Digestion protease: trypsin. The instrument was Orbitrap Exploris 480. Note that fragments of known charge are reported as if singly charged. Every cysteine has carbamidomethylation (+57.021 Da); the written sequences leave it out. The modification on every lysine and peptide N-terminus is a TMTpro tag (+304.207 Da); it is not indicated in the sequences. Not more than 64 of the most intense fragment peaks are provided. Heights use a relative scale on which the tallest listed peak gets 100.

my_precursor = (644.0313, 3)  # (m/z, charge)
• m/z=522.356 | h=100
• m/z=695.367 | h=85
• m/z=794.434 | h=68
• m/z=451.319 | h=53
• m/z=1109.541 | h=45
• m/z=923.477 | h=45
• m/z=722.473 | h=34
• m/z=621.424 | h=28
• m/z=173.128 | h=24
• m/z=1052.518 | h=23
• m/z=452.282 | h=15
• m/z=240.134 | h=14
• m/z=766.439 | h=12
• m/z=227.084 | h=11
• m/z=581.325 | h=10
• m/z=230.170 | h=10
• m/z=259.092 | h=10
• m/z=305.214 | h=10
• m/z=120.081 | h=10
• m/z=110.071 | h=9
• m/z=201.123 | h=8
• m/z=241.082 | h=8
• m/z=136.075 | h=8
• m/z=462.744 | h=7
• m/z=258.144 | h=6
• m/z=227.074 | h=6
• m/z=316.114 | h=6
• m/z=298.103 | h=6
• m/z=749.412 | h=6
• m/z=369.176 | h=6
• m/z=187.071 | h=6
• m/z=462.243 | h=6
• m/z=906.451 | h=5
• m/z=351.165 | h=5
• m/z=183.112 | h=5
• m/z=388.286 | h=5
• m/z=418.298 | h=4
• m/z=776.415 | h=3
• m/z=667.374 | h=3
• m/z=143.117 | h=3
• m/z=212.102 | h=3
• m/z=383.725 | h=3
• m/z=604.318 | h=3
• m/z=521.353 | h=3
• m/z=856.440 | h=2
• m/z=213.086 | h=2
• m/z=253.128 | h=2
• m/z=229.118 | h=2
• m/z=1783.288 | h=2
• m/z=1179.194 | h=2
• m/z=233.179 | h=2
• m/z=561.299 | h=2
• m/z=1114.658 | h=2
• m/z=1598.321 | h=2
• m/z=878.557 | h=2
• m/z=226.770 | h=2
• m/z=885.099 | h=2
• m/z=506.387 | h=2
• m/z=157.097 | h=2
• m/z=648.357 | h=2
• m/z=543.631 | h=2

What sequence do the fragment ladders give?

The precursor m/z of 644.0313 at charge 3+ translates to a neutral mass of 1929.072 Da.

We read the y series from the C-terminus, starting from water plus a proton (19.018):
y1 451.319: +432.301 = K(+304.21)
y2 522.356: +71.037 = A
y3 621.424: +99.068 = V
y4 722.473: +101.049 = T
y? 878.557: +156.084 = a mass that would fit R, or G + V
From the last y ion to the whole peptide (MH+): 1051.52 = an unread stretch

Here is the b series, read from the N-terminus and starting from a proton (1.007):
b1 452.282: +451.275 = F with the terminal +304.21
b2 581.325: +129.043 = E
b3 695.367: +114.042 = N
b4 794.434: +99.067 = V
b5 923.477: +129.043 = E
b6 1052.518: +129.041 = E
b7 1109.541: +57.023 = G

Given the precursor mass, the b ion at 1109.541 and the y ion at 722.473 break bonds that are 99.07 apart: V

The assignment is FENVEEGVTVAK, and calculation gives its mass as 1929.070 Da.

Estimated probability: 0.99
Interpreted peaks: imm F = 120.081 | int GV = 157.097 | int VT-CO = 173.128 | int VT-H2O = 183.112 | int EG = 187.071 | int VT = 201.123 | int VE = 229.118 | int GVT-H2O = 240.134 | int EE-H2O = 241.082 | int GVT = 258.144 | int EE = 259.092 | int EEG-H2O = 298.103 | whole tag = 305.214 | int EEG = 316.114 | y1 = 451.319 | b1 = 452.282 | y2 = 522.356 | b2 = 581.325 | y3 = 621.424 | a3 = 667.374 | b3 = 695.367 | y4 = 722.473 | a4 = 766.439 | b4 = 794.434 | y6 = 878.557 | b5-NH3 = 906.451 | b5 = 923.477 | b6 = 1052.518 | b7 = 1109.541